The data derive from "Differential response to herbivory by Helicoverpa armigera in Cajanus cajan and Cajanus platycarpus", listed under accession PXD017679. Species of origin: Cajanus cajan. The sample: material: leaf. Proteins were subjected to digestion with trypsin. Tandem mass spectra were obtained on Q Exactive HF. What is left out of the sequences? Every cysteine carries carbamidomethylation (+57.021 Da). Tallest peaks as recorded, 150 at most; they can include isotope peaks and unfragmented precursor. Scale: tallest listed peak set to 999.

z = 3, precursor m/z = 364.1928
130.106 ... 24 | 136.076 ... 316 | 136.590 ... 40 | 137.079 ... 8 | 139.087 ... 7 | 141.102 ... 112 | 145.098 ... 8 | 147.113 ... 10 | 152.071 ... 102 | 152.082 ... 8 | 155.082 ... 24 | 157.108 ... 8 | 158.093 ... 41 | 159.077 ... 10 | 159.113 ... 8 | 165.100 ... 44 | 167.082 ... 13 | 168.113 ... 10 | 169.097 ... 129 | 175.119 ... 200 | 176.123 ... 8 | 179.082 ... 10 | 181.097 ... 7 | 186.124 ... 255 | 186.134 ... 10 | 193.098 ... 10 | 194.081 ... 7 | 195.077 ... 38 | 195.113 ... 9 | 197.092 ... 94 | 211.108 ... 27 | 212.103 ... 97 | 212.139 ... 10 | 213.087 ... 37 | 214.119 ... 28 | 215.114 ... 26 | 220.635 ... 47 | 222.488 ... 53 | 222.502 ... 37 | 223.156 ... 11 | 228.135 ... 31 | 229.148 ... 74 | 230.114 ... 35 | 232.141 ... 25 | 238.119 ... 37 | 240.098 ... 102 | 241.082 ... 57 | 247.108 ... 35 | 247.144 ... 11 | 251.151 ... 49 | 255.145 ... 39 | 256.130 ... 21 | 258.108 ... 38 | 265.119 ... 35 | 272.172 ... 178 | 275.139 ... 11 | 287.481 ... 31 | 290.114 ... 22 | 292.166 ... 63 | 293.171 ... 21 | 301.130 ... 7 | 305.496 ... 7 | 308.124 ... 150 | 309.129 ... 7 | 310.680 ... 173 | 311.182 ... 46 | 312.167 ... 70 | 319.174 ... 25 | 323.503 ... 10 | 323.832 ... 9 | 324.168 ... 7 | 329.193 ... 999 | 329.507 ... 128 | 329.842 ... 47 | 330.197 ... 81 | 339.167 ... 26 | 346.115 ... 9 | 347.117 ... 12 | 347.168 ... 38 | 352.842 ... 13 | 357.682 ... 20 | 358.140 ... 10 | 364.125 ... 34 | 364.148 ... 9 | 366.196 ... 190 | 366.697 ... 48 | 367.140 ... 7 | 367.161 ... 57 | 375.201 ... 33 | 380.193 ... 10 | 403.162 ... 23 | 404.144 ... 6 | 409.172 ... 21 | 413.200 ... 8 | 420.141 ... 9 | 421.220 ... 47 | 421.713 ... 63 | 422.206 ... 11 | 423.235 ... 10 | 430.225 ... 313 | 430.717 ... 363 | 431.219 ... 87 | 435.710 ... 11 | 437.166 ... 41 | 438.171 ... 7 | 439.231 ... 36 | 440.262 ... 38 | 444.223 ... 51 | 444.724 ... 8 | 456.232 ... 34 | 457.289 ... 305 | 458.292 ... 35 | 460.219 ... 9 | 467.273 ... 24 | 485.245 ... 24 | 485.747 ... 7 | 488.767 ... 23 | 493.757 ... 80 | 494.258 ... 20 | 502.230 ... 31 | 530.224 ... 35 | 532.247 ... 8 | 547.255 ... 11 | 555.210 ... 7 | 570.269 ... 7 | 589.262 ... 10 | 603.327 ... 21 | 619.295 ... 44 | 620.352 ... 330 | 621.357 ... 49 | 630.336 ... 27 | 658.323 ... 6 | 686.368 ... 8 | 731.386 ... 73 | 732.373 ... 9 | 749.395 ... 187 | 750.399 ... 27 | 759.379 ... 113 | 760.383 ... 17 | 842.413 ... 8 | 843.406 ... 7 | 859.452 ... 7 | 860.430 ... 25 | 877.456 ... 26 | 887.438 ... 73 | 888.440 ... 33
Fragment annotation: 175.119 is y1; 272.172 is y2; 136.590 is y2++; 329.193 is y3; 165.100 is y3++; 457.289 is y4; 229.148 is y4++; 620.352 is y5; 310.680 is y5++; 749.395 is y6; 375.201 is y6++; 877.456 is y7; 439.231 is y7++; 488.767 is y8++; 214.119 is b2; 157.108 is y1-H2O; 158.093 is y1-NH3; 255.145 is y2-NH3; 311.182 is y3-H2O; 312.167 is y3-NH3; 440.262 is y4-NH3; 220.635 is y4-NH3++; 603.327 is y5-NH3; 731.386 is y6-H2O; 732.373 is y6-NH3; 366.196 is y6-H2O++; 860.430 is y7-NH3; 430.225 is y7-H2O++; 430.717 is y7-NH3++; 197.092 is b2-NH3; 186.124 is a2; 155.082 is int GP; 228.135 is int VQ; 230.114 is int QE-CO; 240.098 is int QE-H2O; 258.108 is int QE; 292.166 is int YK; 136.076 is imm Y; 137.079 is imm Y 13C; 176.123 is y1 13C; 293.171 is int YK 13C; 330.197 is y3 13C; 366.697 is y6-H2O++ 13C; 431.219 is y7-NH3++ 13C; 458.292 is y4 13C; 621.357 is y5 13C; 750.399 is y6 13C
Proposed peptides:
1) NVQEYKGPR: 99%
Precursor mass error: -0.1 ppm
Matched intensity: 66%
Cleavages seen: 8 of 8
Protein's organism: Cajanus cajan
Measured neutral mass: 1089.557 Da